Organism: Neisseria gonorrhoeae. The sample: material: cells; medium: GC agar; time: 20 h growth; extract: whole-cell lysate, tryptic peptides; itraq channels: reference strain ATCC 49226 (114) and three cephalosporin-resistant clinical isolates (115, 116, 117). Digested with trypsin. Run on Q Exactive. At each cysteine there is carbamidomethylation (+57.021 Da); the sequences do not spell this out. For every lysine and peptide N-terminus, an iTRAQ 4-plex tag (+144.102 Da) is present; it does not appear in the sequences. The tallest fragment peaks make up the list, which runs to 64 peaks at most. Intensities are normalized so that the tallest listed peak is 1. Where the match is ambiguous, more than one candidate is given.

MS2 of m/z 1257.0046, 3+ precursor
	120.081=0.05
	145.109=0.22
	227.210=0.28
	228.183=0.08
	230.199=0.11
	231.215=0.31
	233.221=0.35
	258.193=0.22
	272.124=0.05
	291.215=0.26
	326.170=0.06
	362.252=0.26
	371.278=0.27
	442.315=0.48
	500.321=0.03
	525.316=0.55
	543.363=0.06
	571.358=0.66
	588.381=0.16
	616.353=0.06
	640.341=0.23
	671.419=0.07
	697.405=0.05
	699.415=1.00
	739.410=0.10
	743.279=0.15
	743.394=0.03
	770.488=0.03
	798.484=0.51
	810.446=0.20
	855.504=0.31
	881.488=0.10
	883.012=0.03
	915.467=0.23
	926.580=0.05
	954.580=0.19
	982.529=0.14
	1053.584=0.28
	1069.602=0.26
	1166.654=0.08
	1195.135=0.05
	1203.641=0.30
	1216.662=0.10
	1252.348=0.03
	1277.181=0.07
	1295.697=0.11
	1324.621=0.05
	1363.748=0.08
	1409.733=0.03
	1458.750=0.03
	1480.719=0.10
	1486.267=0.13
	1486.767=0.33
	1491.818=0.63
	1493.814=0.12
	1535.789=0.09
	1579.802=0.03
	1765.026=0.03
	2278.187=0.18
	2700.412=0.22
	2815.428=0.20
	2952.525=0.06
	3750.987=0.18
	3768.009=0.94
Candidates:
1. LLAEQVGVDFFPSDTNQKPVEIATAAVDYAK (99%)
Formula: C163[13C]9H270N39[15N]3O52 | Mass error: -1.8 ppm | Explained intensity: 72% | Bond coverage: 22 of 30 | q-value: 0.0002 | Stretches of unproven order: P12-K18, P19-V20, I22-A23
Identified fragments:
- y1, 291.215
- y2, 362.252
- y3, 525.316
- y4, 640.341
- y5, 739.410
- y6, 810.446
- y7, 881.488
- y8, 982.529
- y10, 1166.654
- y11, 1295.697
- y13, 1491.818
- y20^2, 1203.641
- y21^2, 1277.181
- y22, 2700.412
- y23, 2815.428
- y25^2, 1486.267
- y26^2, 1535.789
- b1, 258.193
- b2, 371.278
- b3, 442.315
- b4, 571.358
- b5, 699.415
- b6, 798.484
- b7, 855.504
- b8, 954.580
- b9, 1069.602
- b10, 1216.662
- b11, 1363.748
- b18, 2278.187
- y20-NH3^2, 1195.135
- a1, 230.199
- a4, 543.363
- a5, 671.419
- a6, 770.488
- a8, 926.580
- int(GVD), 272.124
- int(PVE), 326.170
- int(TNQK), 616.353
- imm(F), 120.081
- intact tag, 145.109
- y25^2 iso1, 1486.767